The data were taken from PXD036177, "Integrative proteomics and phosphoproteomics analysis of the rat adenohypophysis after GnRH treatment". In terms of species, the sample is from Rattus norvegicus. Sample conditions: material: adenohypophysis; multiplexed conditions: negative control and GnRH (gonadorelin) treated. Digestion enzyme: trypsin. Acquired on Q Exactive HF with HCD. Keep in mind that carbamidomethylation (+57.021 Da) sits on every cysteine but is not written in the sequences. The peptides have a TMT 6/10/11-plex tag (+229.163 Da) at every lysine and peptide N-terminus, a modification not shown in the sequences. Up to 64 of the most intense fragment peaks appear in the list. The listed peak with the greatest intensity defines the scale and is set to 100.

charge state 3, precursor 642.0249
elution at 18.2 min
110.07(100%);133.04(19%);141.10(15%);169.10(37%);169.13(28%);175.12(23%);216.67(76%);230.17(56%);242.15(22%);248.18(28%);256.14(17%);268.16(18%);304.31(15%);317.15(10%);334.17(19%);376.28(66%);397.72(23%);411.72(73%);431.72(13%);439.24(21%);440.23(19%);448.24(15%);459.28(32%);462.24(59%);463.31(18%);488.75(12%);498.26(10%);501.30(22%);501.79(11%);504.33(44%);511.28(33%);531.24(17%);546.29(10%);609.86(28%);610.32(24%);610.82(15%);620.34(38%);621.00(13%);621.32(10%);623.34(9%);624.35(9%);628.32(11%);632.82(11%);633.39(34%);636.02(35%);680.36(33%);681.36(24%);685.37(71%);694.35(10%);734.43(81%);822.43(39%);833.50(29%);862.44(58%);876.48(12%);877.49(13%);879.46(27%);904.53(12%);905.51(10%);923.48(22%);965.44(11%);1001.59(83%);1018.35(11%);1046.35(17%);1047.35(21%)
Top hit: QTPEHTPAVTEQK - 99%
Chemical formula: C78[13C]8H140N20[15N]2O27
Calculated monoisotopic mass: 1923.0467 Da
Intensity explained: 53%
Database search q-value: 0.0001
Protein match: DnaJ (Hsp40) homolog, subfamily A, member 4 (Dnaja4, Q4QR73)
Location: 32-44
Fragment annotation:
- Imm-H, 110.07
- internal PA-CO, 141.10
- internal PA, 169.10
- intact tag, 230.17
- internal PAV, 268.16
- y1, 376.28
- b5 2+, 411.72
- b2, 459.28
- b6 2+, 462.24
- internal PAVTE, 498.26
- y7 2+, 501.30
- y2, 504.33
- b8 2+, 546.29
- y3, 633.39
- p-H2O 3+, 636.02
- b4, 685.37
- y4, 734.43
- b5, 822.43
- y5, 833.50
- y6, 904.53
- b6, 923.48
- y7, 1001.59